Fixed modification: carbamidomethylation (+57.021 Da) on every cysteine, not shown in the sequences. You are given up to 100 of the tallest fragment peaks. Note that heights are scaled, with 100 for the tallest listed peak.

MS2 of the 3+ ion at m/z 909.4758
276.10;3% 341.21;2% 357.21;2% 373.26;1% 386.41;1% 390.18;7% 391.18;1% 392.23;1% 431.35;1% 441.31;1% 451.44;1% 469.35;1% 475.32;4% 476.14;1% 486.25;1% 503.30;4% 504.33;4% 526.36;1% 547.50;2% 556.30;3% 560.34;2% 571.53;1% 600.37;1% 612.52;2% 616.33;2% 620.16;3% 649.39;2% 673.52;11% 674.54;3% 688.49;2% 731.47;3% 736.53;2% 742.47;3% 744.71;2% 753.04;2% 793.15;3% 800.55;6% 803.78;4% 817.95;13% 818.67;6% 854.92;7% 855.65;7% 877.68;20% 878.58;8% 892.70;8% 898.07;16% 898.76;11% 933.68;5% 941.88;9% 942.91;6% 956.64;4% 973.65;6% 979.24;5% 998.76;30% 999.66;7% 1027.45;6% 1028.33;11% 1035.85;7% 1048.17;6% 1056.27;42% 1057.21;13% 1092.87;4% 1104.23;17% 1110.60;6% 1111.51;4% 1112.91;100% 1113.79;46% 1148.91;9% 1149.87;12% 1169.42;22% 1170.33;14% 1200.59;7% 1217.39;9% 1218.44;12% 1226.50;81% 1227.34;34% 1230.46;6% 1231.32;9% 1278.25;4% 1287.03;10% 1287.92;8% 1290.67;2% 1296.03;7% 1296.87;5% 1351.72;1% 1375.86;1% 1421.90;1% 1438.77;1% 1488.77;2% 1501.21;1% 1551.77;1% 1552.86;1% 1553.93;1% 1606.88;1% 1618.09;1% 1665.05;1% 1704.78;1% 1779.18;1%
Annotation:
  673.52 y5
  688.49 y11++
  1488.77 y12 +L
  998.76 y16++
  1056.27 y17++ +D
  1112.91 y18++ +I
  1169.42 y19++ +I
  1226.50 y20++ +N
  817.95 y20+++
  276.10 b2 +FQ
  390.18 b3 +N
  503.30 b4 +I
  616.33 b5 +I
  731.47 b6 +D
  1351.72 b11
  1027.45 b17++
  1148.91 b19++ +LE
  1287.03 b21++ +YL
  1217.39 y20-H2O++
  475.32 a4
  877.68 y14++ or b14++
  941.88 b15++ or y15++
  391.18 b3 isotope
  674.54 y5 isotope
First choice: FQNIIDIEHQLK[+8.0142]EHQGDLEYLK[+8.0142], probability 99%
Molecular formula: C110[13C]12H188N28[15N]4O38
Monoisotopic mass: 2725.4046 Da
Precursor mass error: +0.3 ppm
Share of listed intensity explained: 49%
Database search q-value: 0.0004
Neutral mass: 2725.406 Da
Order taken from the database: F1-Q2, I7-Q10, K12-D17, L18-E19, Y20-L21

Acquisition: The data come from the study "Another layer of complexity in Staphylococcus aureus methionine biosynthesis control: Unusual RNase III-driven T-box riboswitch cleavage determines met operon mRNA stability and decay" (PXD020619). Sample from Staphylococcus aureus subsp. aureus str. Newman. Digestion protease: trypsin. The fragment scans are low resolution (about ±0.5 m/z).